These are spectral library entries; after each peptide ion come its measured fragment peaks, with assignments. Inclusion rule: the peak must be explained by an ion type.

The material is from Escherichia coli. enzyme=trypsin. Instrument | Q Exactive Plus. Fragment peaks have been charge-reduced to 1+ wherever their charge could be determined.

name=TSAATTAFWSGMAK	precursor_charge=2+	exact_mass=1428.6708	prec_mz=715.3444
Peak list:
- (120.081) 47 <imm(F)>
- (129.104) 14 <y1-H2O>
- (147.113) 37 <y1>
- (171.077) 43 <b2-H2O>
- (189.086) 32 <b2>
- (218.150) 15 <y2>
- (242.113) 35 <b3-H2O>
- (260.124) 26 <b3>
- (331.163) 37 <b4>
- (406.213) 16 <y4>
- (493.244) 18 <y5>
- (586.285) 17 <b7-H2O>
- (826.386) 100 <y7>
- (897.429) 97 <y8>
- (998.464) 100 <y9>
- (1099.524) 76 <y10>
- (1170.568) 20 <y11>
Conf.: confident

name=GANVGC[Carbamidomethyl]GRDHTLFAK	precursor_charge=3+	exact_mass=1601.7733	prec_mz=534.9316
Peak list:
- (101.071) 20 <a2>
- (110.071) 1 <imm(H)>
- (120.081) 16 <imm(F)>
- (129.066) 12 <b2>
- (129.103) 17 <y1-H2O>
- (130.087) 2 <y1-NH3>
- (147.113) 7 <y1>
- (218.151) 2 <y2>
- (243.109) 16 <b3>
- (365.218) 3 <y3>
- (529.259) 3 <precursor-NH3³⁺>
- (529.590) 4 <precursor-NH3³⁺ 13C>
- (602.800) 2 <y10²⁺>
- (1243.599) 5 <y11-H2O>
- (1261.611) 100 <y11>
- (1360.681) 26 <y12>
- (1457.704) 13 <y13-NH3>
- (1474.722) 39 <y13>
Conf.: confident

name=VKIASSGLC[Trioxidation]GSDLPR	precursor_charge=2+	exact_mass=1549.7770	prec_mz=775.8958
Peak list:
- (228.171) 16 <b2>
- (272.171) 100 <y2>
- (341.255) 7 <b3>
- (385.255) 45 <y3>
- (412.291) 8 <b4>
- (499.325) 6 <b5>
- (500.279) 14 <y4>
- (587.313) 19 <y5>
- (644.335) 34 <y6>
- (756.464) 9 <b8>
- (795.332) 10 <y7>
- (1139.489) 9 <y11>
- (1323.617) 5 <y13>
- (1550.789) 57 <precursor>
Conf.: probable